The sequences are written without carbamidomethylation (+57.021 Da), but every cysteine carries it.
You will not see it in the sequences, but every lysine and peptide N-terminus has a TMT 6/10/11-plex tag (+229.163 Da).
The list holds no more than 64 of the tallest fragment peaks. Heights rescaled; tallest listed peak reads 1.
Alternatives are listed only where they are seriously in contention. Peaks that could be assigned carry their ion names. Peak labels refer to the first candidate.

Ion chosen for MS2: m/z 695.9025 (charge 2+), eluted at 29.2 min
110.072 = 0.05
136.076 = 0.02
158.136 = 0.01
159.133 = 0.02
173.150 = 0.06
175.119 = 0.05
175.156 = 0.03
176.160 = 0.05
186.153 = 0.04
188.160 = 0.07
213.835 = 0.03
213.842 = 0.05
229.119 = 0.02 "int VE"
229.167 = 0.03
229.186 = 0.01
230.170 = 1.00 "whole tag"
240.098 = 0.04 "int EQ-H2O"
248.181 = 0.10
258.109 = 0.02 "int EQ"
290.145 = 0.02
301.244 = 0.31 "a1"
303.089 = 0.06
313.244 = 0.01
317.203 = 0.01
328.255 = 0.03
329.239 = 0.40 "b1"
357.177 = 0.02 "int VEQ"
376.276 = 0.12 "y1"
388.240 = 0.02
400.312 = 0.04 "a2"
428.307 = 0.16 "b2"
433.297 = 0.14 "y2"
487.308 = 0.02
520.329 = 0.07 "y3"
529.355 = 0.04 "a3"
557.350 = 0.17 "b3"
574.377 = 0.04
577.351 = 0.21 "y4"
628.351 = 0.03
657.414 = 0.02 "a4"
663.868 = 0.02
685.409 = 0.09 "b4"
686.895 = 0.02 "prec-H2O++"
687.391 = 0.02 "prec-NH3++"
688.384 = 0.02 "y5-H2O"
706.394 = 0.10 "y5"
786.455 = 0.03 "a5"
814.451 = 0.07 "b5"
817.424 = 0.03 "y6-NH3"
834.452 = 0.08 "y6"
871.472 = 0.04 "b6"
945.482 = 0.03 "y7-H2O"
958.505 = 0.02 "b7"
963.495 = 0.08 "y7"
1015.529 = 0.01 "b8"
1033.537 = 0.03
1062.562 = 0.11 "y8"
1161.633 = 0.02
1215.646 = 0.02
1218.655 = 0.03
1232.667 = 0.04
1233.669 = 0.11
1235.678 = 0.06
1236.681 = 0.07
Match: VVEQEGSGK
Estimated probability: 0.99
PTMs: only the fixed ones
Elemental formula: C54[13C]8H105N13[15N]2O20
Precursor error: +2.5 ppm
Intensity explained: 74%
Cleavages seen: 8 of 8
Observed mass: 1389.790 Da
Specificity: one end was not made by the enzyme
Residues the ladder does not order: none

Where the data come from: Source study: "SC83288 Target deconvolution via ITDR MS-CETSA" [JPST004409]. Sample: Plasmodium falciparum. Recorded for this sample: run type: fraction series; material: live cells; treatment: SC83288 dose series and vehicle (DMSO); thermal challenge temperature: 37 °C; TMT channels: 10-point SC83288 concentration range and DMSO; fraction: 8. Digestion enzyme: trypsin. MS/MS on Q Exactive, fragmentation by HCD.